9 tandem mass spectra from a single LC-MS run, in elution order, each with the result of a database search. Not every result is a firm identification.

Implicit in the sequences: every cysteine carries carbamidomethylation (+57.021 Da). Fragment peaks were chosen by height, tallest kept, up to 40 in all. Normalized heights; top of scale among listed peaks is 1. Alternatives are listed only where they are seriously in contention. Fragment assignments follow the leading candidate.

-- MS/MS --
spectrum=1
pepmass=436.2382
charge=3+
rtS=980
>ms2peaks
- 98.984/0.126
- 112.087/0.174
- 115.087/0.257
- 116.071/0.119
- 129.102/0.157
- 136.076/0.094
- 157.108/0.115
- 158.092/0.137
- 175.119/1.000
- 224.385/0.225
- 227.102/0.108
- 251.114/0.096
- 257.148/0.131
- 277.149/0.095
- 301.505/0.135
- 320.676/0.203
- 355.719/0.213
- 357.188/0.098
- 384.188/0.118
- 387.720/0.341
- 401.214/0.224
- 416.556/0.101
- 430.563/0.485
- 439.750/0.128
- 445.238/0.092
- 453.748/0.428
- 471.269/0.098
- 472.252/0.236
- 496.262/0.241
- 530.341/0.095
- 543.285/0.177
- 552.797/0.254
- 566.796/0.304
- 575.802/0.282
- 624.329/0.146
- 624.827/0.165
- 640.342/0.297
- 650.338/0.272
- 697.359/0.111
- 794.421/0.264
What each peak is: {"175.119": "y1", "401.214": "y3", "472.252": "y4", "543.285": "y5", "640.342": "y6", "320.676": "y6++", "697.359": "y7", "794.421": "y8", "575.802": "y11++", "357.188": "b3", "257.148": "b4++", "453.748": "b9++", "566.796": "b11++", "157.108": "y1-H2O", "158.092": "y1-NH3", "384.188": "y3-NH3", "496.262": "b4-NH3", "650.338": "b6-NH3", "445.238": "b9-NH3++", "430.563": "prec-NH3+++", "227.102": "internal PE", "112.087": "immonium R-NH3"}
First choice: RAERPGPAAPER (confidence 0.99)
Elemental formula: C54H91N21O17; Neutral mass: 1305.693 Da

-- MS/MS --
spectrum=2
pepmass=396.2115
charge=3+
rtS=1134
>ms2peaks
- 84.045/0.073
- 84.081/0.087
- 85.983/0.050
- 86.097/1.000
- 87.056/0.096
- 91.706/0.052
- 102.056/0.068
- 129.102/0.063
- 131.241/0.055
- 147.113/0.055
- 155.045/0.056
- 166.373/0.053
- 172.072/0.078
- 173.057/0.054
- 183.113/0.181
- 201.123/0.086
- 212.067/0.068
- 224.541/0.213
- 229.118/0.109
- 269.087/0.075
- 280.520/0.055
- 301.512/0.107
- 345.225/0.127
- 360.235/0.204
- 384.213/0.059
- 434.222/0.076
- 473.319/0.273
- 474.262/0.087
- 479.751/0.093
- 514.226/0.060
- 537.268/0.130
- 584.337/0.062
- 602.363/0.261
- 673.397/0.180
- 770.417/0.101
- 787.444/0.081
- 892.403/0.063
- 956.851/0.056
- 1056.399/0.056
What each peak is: {"147.113": "y1", "360.235": "y3", "473.319": "y4", "602.363": "y5", "673.397": "y6", "787.444": "y7", "479.751": "y9++", "537.268": "y10++", "229.118": "b2", "514.226": "b5", "129.102": "y1-H2O", "770.417": "y7-NH3", "201.123": "a2", "172.072": "internal GN", "173.057": "internal DG", "84.045": "immonium E-H2O", "84.081": "immonium K-NH3", "86.097": "immonium L/I", "87.056": "immonium N", "102.056": "immonium E"}
First choice: LDGNNAELGRK (confidence 0.99)
Elemental formula: C48H83N17O18; Neutral mass: 1185.613 Da

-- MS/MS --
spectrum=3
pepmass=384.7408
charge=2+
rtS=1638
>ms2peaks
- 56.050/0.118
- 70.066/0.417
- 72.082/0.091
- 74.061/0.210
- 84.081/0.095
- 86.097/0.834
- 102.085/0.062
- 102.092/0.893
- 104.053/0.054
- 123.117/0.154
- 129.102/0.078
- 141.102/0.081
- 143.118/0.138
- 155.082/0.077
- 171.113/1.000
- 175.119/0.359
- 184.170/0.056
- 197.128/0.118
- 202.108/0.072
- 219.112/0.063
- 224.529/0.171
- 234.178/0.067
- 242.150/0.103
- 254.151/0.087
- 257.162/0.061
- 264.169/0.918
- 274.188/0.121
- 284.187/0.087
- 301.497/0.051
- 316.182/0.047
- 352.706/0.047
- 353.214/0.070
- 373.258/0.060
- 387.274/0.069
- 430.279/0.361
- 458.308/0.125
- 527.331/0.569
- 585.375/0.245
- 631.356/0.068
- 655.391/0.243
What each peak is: {"175.119": "y1", "274.188": "y2", "373.258": "y3", "430.279": "y4", "527.331": "y5", "264.169": "y5++", "655.391": "y7", "171.113": "b2", "242.150": "b3", "257.162": "y2-NH3", "143.118": "a2", "155.082": "internal PG", "254.151": "internal PGV", "70.066": "immonium P", "72.082": "immonium V", "86.097": "immonium L/I"}
First choice: LGAPGVVR (confidence 0.99)
Elemental formula: C34H61N11O9; Neutral mass: 767.467 Da

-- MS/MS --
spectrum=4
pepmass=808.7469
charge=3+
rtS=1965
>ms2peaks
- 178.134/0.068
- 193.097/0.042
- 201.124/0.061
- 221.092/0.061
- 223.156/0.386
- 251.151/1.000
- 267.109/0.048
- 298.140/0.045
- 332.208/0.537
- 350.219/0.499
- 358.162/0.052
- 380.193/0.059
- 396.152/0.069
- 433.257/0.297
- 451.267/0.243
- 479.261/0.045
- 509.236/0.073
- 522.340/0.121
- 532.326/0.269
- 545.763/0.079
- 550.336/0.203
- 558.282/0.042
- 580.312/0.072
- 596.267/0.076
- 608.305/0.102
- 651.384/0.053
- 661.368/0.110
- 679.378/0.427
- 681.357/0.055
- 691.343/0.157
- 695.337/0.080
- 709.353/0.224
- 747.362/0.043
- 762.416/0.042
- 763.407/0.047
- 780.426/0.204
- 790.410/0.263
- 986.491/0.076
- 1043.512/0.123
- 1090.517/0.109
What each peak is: {"986.491": "y9", "1043.512": "y10"}
First choice: LTAHEQYKPAEIGPTVDENGVR (confidence 0.60); else something unlisted (confidence 0.40)
Neutral mass: 2423.219 Da

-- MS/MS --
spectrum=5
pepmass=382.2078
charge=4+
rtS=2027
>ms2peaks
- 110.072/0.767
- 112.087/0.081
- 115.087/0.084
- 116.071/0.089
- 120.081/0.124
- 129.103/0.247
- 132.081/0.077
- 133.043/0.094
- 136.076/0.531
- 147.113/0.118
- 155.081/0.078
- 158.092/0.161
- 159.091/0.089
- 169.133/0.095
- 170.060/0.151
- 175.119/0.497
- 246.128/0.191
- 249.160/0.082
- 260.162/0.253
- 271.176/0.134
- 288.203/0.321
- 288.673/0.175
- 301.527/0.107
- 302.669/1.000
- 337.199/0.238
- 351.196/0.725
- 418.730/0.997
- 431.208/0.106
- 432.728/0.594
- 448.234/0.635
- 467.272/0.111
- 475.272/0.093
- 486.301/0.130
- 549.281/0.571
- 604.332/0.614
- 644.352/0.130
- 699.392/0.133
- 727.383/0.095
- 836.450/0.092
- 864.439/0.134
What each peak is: {"175.119": "y1", "288.203": "y2", "549.281": "y4", "604.332": "b6", "302.669": "b6++", "351.196": "b7++", "864.439": "b8", "432.728": "b8++", "158.092": "y1-NH3", "271.176": "y2-NH3", "644.352": "y5-H2O", "836.450": "a8", "155.081": "internal GP", "110.072": "immonium H", "112.087": "immonium R-NH3", "133.043": "immonium C(cam)", "136.076": "immonium Y"}
First choice: HGRPVGPYLTCLR (confidence 0.99)
Elemental formula: C67H108N22O17S; Neutral mass: 1524.802 Da

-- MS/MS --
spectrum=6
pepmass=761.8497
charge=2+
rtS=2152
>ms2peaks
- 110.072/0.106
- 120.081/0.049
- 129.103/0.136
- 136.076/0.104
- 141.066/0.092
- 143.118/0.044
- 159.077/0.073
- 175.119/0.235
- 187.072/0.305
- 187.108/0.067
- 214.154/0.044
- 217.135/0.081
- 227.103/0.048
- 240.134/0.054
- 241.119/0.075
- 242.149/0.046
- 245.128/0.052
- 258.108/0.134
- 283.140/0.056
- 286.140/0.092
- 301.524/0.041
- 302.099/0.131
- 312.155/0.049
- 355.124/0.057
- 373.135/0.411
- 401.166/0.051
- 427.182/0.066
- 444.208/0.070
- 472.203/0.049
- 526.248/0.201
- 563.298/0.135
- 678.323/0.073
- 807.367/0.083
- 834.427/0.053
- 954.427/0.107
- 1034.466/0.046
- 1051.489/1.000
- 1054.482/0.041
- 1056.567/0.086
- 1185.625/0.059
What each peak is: {"175.119": "y1", "563.298": "y4", "678.323": "y5", "807.367": "y6", "954.427": "y7", "1051.489": "y8", "526.248": "y8++", "187.072": "b2", "258.108": "b3", "373.135": "b4", "472.203": "b5", "1034.466": "y8-NH3", "355.124": "b4-H2O", "159.077": "a2", "444.208": "a5", "217.135": "internal PF-CO", "245.128": "internal PF", "286.140": "internal ADV", "302.099": "internal DAD", "312.155": "internal DVP", "401.166": "internal DADV", "120.081": "immonium F"}
First choice: ADADVPFEDMKER (confidence 0.99)
Elemental formula: C64H99N17O24S; Neutral mass: 1521.685 Da

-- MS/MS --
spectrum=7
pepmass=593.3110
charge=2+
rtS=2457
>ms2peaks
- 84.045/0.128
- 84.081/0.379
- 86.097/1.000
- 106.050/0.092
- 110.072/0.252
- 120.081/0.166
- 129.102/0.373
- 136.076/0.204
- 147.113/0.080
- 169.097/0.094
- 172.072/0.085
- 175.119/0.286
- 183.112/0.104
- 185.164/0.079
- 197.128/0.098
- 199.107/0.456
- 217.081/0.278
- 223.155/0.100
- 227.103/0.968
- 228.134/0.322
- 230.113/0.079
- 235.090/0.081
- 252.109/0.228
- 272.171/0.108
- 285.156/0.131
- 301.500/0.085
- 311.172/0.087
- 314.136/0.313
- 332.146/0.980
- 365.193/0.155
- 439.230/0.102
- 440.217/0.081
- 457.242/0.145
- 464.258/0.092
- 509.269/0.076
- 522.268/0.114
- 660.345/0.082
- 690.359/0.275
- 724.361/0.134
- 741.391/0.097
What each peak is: {"106.050": "y1", "235.090": "y2", "332.146": "y3", "228.134": "b2", "457.242": "b4", "741.391": "b7", "217.081": "y2-H2O", "314.136": "y3-H2O", "311.172": "b3-H2O", "439.230": "b4-H2O", "440.217": "b4-NH3", "724.361": "b7-NH3", "172.072": "internal GN", "199.107": "internal PE-CO", "227.103": "internal PE", "230.113": "internal TQ", "285.156": "internal LGN", "84.045": "immonium E-H2O", "86.097": "immonium L/I"}
First choice: INTQLGNLPES (confidence 0.99)
Elemental formula: C50H84N14O19; Neutral mass: 1184.607 Da

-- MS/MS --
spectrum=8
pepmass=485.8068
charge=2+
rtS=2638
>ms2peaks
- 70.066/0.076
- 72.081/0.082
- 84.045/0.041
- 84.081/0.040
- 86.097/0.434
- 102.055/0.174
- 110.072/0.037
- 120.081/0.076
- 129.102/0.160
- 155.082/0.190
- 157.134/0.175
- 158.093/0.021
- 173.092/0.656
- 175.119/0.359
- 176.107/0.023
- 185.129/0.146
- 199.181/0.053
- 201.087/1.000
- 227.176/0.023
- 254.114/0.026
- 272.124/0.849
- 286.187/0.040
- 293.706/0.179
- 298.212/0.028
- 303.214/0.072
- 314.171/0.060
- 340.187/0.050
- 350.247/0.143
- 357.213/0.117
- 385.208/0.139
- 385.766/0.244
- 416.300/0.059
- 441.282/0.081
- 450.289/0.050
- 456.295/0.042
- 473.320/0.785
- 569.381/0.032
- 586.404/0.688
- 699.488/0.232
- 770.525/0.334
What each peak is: {"303.214": "y2", "473.320": "y4", "586.404": "y5", "293.706": "y5++", "770.525": "y7", "385.766": "y7++", "450.289": "y8++", "201.087": "b2", "314.171": "b3", "385.208": "b4", "129.102": "y1-H2O", "286.187": "y2-NH3", "456.295": "y4-NH3", "569.381": "y5-NH3", "441.282": "y8-H2O++", "173.092": "a2", "357.213": "a4", "157.134": "internal LA-CO", "185.129": "internal LA", "199.181": "internal II-CO", "227.176": "internal II", "298.212": "internal LAI", "84.045": "immonium E-H2O", "84.081": "immonium K-NH3", "86.097": "immonium L/I", "102.055": "immonium E"}
First choice: AELAIIGRK (confidence 0.75); else something unlisted (confidence 0.25)
Neutral mass: 969.599 Da

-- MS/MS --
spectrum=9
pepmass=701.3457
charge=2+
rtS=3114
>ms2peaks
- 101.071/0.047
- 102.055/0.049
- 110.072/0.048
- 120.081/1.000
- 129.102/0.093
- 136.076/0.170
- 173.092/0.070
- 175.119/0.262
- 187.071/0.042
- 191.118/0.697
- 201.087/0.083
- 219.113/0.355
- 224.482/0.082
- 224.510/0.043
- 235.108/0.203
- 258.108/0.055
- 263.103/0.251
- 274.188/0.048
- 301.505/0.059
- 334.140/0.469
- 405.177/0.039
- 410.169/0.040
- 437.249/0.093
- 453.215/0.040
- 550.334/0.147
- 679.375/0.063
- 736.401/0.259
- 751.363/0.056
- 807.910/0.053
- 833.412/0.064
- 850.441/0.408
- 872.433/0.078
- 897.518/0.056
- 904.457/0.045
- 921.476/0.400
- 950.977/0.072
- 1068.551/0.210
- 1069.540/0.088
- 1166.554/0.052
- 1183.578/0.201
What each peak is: {"175.119": "y1", "274.188": "y2", "437.249": "y3", "550.334": "y4", "679.375": "y5", "736.401": "y6", "850.441": "y7", "921.476": "y8", "1068.551": "y9", "1183.578": "y10", "219.113": "b2", "334.140": "b3", "833.412": "y7-NH3", "904.457": "y8-NH3", "1166.554": "y10-NH3", "191.118": "a2", "187.071": "internal GE", "235.108": "internal FD-CO", "263.103": "internal FD", "410.169": "internal FDF", "102.055": "immonium E", "120.081": "immonium F", "136.076": "immonium Y"}
First choice: AFDFANGEIYVR (confidence 0.99)
Elemental formula: C65H92N16O19; Neutral mass: 1400.677 Da

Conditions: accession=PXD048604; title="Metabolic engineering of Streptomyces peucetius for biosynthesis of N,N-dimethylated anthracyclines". The sample under study is from Streptomyces peucetius subsp. caesius. Biomass lysed in SDS buffer, chloroform-methanol precipitation, RapiGest, DTT/iodoacetamide, trypsin digestion, StageTip C18 desalting; nanoLC (HSS T3 C18) on Q Exactive HF, positive DDA, MaxQuant LFQ. Protein digestion was performed with trypsin. Fragment spectra were generated by HCD and measured on Q Exactive HF.